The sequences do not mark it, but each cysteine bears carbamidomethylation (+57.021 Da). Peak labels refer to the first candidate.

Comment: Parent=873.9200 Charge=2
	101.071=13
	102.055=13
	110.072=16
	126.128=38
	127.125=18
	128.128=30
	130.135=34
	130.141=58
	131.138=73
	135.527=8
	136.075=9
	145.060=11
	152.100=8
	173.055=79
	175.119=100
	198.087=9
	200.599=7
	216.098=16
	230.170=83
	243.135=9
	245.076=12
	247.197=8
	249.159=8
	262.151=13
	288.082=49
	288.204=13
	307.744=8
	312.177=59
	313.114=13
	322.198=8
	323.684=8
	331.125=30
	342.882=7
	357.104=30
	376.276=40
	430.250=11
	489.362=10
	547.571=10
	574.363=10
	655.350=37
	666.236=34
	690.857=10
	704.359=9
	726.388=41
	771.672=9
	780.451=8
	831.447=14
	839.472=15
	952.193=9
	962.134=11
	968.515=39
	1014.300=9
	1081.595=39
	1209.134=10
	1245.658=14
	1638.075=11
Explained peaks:
175.119  y1
312.177  y2
655.350  y5
726.388  y6
839.472  y7
968.515  y8
1081.595  y9
173.055  b1
288.082  b2
666.236  b5
357.104  b3-H2O
145.060  a1
198.087  int. SQ-H2O
216.098  int. SQ
243.135  int. LE
313.114  int. DSQ-H2O
331.125  int. DSQ
101.071  imm(Q)
102.055  imm(E)
110.072  imm(H)
136.075  imm(Y)
Candidates, best first:
1) (+43.01)-EDSQYLELATLEHR	99%
Modified residues: carbamylation on the N-terminus | Formula: C74H115N21O28 | Precursor error: +1.9 ppm | Share of listed intensity explained: 51% | Bond coverage: 9 of 13 | Protein's organism: Homo sapiens | Measured neutral mass: 1745.825 Da

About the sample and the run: Organism: Homo sapiens. Recorded for this sample: strain: U1810; material: lung cancer cell line cells; time: 32 h after transfection; method: TMT-10plex, HiRIEF, Q Exactive. Proteins were proteolysed with trypsin. These are HCD spectra.